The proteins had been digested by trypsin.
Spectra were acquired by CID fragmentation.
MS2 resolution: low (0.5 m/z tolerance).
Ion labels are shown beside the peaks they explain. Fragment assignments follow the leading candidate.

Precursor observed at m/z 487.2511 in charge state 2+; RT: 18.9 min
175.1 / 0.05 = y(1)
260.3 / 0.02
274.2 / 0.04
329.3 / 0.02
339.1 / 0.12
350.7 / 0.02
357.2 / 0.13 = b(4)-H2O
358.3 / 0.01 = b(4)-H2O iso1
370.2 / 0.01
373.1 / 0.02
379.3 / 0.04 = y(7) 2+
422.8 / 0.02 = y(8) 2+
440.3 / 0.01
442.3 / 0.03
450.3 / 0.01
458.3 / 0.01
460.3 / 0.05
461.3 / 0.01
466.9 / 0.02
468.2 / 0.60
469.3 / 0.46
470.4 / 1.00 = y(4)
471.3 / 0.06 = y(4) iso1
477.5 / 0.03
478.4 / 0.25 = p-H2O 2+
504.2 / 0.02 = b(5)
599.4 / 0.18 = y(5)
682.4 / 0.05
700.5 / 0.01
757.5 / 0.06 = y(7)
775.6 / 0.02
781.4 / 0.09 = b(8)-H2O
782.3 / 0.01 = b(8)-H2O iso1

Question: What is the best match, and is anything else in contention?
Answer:
  ESGTEPVVR [99%]

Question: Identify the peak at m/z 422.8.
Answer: m/z 422.8 represents y(8) 2+, namely the last 8 residues (SGTEPVVR), charge 2+.